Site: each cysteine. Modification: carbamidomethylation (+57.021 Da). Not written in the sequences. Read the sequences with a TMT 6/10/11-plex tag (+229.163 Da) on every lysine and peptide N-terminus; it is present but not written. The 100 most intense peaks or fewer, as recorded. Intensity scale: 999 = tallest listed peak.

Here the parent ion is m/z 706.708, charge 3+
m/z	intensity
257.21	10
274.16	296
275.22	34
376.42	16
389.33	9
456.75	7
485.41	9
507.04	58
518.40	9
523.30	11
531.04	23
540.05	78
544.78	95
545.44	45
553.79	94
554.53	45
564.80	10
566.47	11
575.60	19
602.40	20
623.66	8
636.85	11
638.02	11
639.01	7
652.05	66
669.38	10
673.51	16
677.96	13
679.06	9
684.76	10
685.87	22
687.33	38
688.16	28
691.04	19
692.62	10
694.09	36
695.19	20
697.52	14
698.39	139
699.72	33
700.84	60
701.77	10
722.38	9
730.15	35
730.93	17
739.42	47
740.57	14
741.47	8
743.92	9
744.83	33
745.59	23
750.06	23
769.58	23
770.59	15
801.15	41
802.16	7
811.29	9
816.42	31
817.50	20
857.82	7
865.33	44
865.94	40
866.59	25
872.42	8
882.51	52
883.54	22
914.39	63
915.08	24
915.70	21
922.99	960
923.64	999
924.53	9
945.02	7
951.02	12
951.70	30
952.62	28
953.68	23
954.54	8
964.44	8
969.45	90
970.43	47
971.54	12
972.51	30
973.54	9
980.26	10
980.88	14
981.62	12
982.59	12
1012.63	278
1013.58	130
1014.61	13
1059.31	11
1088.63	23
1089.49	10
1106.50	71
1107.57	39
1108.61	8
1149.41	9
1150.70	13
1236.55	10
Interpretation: YFTQLSHPVANLEDVR (99%)
Modified residues: only the fixed ones | Elemental formula: C93[13C]4H149N24[15N]O28 | Theoretical neutral mass: 2117.1108 Da | Share of listed intensity explained: 48% | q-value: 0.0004 | Organism: Sparus aurata | Measured neutral mass: 2117.102 Da | Stretches of unproven order: Y1-T3, Q4-L5, N11-L12, E13-D14
Assignments: 274.16 -> y2, 544.78 -> b7-H2O^2, 553.79 -> b7^2, 602.40 -> b8^2, 652.05 -> b9^2, 687.33 -> b10^2, 739.42 -> y13^2, 801.15 -> b12^2, 816.42 -> y7, 817.50 -> y7 13C, 882.51 -> b5, 883.54 -> b5 13C, 922.99 -> b14^2, 969.45 -> b6, 970.43 -> b6 13C, 972.51 -> b15^2, 1012.63 -> y9, 1013.58 -> y9 13C, 1106.50 -> b7, 1107.57 -> b7 13C

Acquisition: Sample origin: Sparus aurata. Digested with trypsin. Fragmentation used: CID. Expect fragment mass errors of up to 0.5 m/z.